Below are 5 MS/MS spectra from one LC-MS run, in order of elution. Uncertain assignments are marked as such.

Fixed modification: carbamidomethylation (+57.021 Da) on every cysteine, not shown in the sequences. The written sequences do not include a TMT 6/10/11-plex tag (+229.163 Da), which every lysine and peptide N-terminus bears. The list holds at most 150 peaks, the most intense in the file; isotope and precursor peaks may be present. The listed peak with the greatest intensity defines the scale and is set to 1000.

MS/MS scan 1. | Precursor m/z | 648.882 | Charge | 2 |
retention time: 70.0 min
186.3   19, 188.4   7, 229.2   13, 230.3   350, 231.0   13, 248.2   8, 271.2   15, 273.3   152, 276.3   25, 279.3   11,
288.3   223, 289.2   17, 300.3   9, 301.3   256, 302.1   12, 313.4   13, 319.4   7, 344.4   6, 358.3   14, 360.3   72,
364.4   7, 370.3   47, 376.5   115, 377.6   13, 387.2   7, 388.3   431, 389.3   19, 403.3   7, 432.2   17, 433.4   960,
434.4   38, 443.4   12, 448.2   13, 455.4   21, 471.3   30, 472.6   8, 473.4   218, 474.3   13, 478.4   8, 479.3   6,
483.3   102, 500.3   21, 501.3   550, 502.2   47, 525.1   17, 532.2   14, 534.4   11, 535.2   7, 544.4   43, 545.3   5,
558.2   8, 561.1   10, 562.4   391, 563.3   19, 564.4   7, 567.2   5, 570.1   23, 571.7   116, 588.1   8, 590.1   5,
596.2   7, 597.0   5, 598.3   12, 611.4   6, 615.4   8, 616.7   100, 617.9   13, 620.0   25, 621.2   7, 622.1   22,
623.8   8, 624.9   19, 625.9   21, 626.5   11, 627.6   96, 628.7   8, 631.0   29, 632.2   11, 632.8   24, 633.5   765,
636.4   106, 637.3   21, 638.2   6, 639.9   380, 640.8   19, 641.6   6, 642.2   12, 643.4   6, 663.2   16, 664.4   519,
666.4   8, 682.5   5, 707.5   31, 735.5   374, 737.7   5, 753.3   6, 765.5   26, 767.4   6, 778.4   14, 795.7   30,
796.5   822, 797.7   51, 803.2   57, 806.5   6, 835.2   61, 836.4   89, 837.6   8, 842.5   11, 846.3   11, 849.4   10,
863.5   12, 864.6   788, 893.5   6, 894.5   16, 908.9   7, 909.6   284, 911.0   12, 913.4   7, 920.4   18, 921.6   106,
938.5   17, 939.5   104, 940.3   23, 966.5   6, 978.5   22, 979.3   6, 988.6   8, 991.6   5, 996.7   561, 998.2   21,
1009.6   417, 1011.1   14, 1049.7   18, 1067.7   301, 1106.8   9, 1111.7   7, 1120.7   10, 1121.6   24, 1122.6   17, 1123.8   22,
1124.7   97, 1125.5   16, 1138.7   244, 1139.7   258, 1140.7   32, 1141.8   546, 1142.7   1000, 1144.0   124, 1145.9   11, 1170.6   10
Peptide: ASLYAQ[+0.9840]GK
Estimated probability: 99%
Modified residues: deamidation on Q6 | Measured neutral mass: 1295.749 Da | Order not shown by the fragments: none
Matched peaks:
376.5 → y1
433.4 → y2
562.4 → y3
633.5 → y4
796.5 → y5
909.6 → y6
455.4 → y6^2
996.7 → y7
301.3 → b1
388.3 → b2
501.3 → b3
664.4 → b4
735.5 → b5
864.6 → b6
921.6 → b7
544.4 → y3-H2O
978.5 → y7-H2O
370.3 → b2-H2O
483.3 → b3-H2O
273.3 → a1
360.3 → a2
473.4 → a3
707.5 → a5
639.9 → precursor-H2O^2
377.6 → y1 iso1
389.3 → b2 iso1
434.4 → y2 iso1
502.2 → b3 iso1
545.3 → y3-H2O iso1
563.3 → y3 iso1

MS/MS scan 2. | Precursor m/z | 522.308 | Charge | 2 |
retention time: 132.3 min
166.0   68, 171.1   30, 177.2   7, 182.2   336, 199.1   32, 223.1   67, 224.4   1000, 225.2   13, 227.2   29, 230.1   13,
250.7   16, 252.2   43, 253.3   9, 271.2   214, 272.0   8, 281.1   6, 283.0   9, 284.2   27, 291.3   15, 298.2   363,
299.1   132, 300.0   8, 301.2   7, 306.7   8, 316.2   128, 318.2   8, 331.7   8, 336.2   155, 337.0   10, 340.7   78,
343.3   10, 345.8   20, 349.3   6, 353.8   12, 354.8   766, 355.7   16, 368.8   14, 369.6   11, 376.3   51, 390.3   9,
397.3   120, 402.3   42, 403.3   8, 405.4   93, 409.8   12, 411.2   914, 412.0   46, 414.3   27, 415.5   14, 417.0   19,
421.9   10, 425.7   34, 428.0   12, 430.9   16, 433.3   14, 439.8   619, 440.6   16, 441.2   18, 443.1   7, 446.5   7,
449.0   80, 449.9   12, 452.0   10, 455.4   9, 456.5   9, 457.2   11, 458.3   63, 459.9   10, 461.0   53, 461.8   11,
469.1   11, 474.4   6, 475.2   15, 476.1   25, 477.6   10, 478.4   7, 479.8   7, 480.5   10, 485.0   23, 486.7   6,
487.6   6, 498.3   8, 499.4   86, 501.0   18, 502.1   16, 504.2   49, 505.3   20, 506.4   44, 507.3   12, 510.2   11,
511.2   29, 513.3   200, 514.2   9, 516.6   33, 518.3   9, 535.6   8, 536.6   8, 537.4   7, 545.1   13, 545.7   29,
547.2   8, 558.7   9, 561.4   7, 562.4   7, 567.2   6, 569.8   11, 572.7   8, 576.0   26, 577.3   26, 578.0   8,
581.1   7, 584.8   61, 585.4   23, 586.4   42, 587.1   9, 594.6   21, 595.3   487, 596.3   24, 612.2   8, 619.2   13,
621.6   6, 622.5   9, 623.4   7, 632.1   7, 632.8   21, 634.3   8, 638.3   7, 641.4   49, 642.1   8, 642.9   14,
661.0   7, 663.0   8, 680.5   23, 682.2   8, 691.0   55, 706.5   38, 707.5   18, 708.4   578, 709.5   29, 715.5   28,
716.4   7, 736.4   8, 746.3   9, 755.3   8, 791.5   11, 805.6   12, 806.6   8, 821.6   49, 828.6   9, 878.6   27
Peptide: IDHILGF
Estimated probability: 99%
Modified residues: only the fixed ones | Measured neutral mass: 1042.601 Da | Order not shown by the fragments: I1-D2
Matched peaks:
166.0 → y1
223.1 → y2
336.2 → y3
586.4 → y5
458.3 → b2
595.3 → b3
708.4 → b4
354.8 → b4^2
821.6 → b5
411.2 → b5^2
878.6 → b6
439.8 → b6^2
577.3 → b3-H2O
513.3 → precursor-H2O^2
596.3 → b3 iso1
709.5 → b4 iso1

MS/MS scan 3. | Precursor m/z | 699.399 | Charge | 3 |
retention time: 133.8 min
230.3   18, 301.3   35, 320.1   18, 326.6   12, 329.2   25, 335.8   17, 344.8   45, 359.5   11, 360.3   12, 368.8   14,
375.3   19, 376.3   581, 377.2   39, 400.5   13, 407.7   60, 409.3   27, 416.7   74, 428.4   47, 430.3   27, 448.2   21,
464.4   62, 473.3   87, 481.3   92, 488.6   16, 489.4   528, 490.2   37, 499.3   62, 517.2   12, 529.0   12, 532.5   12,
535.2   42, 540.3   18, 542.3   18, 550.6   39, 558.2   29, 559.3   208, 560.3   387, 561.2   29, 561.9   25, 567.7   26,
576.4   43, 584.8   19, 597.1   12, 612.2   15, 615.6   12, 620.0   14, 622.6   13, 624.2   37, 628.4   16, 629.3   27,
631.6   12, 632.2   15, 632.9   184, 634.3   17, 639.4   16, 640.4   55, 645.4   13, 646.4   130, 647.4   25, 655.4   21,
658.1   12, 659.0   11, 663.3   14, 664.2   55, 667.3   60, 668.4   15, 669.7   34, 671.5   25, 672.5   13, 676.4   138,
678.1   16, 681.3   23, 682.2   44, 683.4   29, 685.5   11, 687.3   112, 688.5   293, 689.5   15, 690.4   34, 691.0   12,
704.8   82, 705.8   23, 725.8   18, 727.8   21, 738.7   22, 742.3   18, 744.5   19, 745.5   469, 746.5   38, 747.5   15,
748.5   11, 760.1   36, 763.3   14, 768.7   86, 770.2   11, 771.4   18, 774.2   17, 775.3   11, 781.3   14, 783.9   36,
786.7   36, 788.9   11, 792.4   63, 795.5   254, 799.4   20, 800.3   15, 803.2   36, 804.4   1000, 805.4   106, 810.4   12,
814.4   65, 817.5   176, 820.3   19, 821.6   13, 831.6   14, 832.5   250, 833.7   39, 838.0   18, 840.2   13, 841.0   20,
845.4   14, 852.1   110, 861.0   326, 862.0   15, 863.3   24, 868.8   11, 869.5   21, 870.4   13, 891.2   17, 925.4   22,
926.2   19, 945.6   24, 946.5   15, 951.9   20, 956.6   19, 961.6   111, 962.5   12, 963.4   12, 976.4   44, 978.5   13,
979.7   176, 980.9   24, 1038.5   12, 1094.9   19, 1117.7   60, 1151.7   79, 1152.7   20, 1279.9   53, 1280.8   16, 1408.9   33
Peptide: VVAFVSFN[+0.9840]GQEQALK
Estimated probability: 98%
Modified residues: deamidation on N8 | Measured neutral mass: 2095.175 Da | Order not shown by the fragments: N8-G9
Matched peaks:
376.3 → y1
489.4 → y2
560.3 → y3
688.5 → y4
344.8 → y4^2
817.5 → y5
409.3 → y5^2
945.6 → y6
473.3 → y6^2
1117.7 → y8
559.3 → y8^2
632.9 → y9^2
676.4 → y10^2
329.2 → b1
428.4 → b2
499.3 → b3
646.4 → b4
745.5 → b5
832.5 → b6
979.7 → b7
1151.7 → b9
576.4 → b9^2
640.4 → b10^2
1408.9 → b11
704.8 → b11^2
768.7 → b12^2
804.4 → b13^2
861.0 → b14^2
961.6 → b7-H2O
795.5 → b13-H2O^2
852.1 → b14-H2O^2
301.3 → a1
481.3 → b7-H2O^2 or b3-H2O
377.2 → y1 iso1
561.2 → y3 iso1
647.4 → b4 iso1
689.5 → y4 iso1
746.5 → b5 iso1
833.7 → b6 iso1
946.5 → y6 iso1
962.5 → b7-H2O iso1
1152.7 → b9 iso1

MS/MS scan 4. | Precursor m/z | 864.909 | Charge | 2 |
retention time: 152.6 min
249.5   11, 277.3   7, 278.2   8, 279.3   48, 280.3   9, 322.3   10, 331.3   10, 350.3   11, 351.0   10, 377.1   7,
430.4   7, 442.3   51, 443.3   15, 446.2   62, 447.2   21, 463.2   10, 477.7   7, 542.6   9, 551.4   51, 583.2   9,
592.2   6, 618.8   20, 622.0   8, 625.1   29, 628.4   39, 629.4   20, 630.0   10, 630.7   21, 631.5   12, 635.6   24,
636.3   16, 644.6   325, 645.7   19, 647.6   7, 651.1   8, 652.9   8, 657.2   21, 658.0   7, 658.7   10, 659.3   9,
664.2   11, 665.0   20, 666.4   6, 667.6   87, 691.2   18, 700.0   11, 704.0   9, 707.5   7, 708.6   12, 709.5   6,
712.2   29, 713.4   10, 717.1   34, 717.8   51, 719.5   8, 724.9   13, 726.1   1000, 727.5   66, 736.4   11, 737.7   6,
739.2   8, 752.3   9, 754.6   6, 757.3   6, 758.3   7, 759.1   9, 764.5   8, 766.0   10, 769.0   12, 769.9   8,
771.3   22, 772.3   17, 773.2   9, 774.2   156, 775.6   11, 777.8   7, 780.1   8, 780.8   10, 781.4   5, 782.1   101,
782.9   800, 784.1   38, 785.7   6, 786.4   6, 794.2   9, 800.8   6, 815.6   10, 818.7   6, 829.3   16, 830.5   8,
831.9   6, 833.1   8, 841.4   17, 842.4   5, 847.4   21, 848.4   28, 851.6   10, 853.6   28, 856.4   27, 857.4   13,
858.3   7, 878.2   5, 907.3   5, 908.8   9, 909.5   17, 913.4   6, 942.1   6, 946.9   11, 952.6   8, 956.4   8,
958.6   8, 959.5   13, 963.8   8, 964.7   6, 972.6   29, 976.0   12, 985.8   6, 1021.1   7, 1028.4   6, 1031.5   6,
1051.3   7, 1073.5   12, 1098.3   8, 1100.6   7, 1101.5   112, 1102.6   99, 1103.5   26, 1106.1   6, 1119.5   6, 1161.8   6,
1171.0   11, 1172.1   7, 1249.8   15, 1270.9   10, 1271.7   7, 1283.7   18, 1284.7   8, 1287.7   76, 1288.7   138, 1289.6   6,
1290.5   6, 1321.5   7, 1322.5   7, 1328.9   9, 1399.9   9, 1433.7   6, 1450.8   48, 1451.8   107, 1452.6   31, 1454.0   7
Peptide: TDPNNSNEWYLF
Estimated probability: 90%
Modified residues: only the fixed ones | Measured neutral mass: 1727.803 Da | Order not shown by the fragments: T1-D2, P3-N7, L11-F12
Matched peaks:
279.3 → y2
442.3 → y3
628.4 → y4
446.2 → b2
972.6 → b7
1101.5 → b8
1287.7 → b9
1450.8 → b10
853.6 → y6-H2O
443.3 → y3 iso1
447.2 → b2 iso1
629.4 → y4 iso1

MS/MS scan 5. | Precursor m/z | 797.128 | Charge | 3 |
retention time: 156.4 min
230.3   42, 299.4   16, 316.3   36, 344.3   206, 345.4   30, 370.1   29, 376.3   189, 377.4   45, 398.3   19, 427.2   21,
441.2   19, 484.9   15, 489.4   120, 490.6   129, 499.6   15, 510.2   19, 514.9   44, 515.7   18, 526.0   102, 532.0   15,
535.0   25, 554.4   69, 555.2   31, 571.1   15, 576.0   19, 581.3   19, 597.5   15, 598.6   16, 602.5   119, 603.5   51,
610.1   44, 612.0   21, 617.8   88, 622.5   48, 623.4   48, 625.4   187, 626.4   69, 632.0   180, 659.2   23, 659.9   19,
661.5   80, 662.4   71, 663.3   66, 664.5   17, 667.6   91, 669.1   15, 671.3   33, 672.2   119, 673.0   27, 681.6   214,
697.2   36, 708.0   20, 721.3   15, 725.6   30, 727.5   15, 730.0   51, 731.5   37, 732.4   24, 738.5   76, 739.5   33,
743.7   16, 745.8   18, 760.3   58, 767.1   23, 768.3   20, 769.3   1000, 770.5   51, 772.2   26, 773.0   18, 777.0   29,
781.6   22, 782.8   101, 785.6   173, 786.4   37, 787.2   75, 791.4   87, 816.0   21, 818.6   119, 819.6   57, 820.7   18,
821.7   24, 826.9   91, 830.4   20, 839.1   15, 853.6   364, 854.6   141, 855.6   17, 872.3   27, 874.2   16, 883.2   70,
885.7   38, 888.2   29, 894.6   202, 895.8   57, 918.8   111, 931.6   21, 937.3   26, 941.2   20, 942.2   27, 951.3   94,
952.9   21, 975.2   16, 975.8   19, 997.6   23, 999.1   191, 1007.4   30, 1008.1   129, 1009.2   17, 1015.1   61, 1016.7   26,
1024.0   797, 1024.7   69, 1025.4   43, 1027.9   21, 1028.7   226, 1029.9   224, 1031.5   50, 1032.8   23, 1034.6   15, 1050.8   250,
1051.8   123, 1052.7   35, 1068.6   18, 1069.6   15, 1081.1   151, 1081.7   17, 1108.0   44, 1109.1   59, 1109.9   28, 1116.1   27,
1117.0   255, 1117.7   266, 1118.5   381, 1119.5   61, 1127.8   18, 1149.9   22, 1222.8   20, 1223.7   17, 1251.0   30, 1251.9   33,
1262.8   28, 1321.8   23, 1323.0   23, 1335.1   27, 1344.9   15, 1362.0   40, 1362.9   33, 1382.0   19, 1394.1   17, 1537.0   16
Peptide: no peptide assigned
Measured neutral mass: 2388.362 Da

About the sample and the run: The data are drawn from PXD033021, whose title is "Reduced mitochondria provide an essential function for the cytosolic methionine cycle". Sample source (organism): Paratrimastix pyriformis. Experimental condition: material: cells; tmt channels: differential centrifugation subcellular fractions (LOPIT). Protein digestion was performed with trypsin. Measured on Orbitrap Fusion (CID). Low-resolution MS/MS; allow 0.5 m/z on fragment masses.